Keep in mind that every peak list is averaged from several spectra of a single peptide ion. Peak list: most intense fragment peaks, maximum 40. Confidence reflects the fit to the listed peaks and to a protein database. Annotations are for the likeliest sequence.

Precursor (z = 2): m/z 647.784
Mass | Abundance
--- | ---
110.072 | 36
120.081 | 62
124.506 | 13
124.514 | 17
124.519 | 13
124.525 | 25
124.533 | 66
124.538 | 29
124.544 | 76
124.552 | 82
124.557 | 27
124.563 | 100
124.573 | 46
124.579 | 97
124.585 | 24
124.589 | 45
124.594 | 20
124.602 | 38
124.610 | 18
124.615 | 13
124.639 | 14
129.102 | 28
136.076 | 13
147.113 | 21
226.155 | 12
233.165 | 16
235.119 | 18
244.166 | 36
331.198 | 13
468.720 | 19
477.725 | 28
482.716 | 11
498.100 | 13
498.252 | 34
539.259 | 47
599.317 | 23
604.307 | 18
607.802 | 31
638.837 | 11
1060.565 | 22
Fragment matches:
120.081 → imm. F
244.166 → y2
110.072 → imm. H
129.102 → y1-H2O
147.113 → y1
233.165 → a2
331.198 → y3
226.155 → y2-H2O
Sequences that fit:
1. FLH[+79.9663]DGQWSPK, probability 0.90
Mods: phosphorylation on H3
Monoisotopic mass: 1293.5543 Da
Matched intensity: 18%
Bonds covered: 3 of 9
Source protein: Threonine synthase (thrC, P00934)
Protein positions: 282-291
Organism: Escherichia coli
Order not shown by the fragments: F1-W7

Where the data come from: The sample derives from Escherichia coli. The spectra were recorded with HCD fragmentation.